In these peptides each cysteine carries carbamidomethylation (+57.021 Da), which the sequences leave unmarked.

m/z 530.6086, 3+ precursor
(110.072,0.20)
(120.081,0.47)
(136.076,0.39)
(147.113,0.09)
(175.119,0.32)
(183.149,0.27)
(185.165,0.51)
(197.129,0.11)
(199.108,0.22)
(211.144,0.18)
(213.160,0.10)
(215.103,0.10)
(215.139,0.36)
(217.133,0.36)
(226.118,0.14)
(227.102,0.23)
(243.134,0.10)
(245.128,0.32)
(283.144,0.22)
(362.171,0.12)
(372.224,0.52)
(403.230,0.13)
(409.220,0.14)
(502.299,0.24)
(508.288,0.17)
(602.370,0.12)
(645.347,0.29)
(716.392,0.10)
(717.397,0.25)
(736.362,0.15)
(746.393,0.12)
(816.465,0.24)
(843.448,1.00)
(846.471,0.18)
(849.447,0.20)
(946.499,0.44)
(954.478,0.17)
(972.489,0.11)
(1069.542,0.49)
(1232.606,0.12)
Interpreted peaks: 175.12 (y1) | 409.22 (y3) | 508.29 (y4) | 645.35 (y5) | 746.39 (y6) | 843.45 (y7) | 972.49 (y8) | 1069.54 (y9) | 1232.61 (y10) | 211.14 (b2) | 954.48 (y8-18) | 183.15 (a2) | 199.11 (internal PT) | 217.13 (internal PF-28) | 227.10 (internal PE) | 245.13 (internal PF) | 110.07 (H immonium) | 120.08 (F immonium) | 136.08 (Y immonium)
Peptide: LPFYPEPTHVFSR [near certain]
Molecular formula: C77H108N18O19
Calculated monoisotopic mass: 1588.8038 Da
Matched intensity: 56%
Backbone bonds with an ion: 10 of 12
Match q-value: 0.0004
Observed mass: 1588.804 Da
Residues the ladder does not order: L1-P2, F11-S12

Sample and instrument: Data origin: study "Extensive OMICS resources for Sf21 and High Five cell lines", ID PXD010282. Species in the dataset: Spodoptera frugiperda and Trichoplusia ni. The sample: strain: Sf21; material: cells; extract: tryptic peptides, high pH reversed-phase prefractionated; method: MaxQuant Andromeda peak list, HCD FTMS. The proteins were cleaved with trypsin. The software merged each recognised isotope cluster into one peak at charge 1.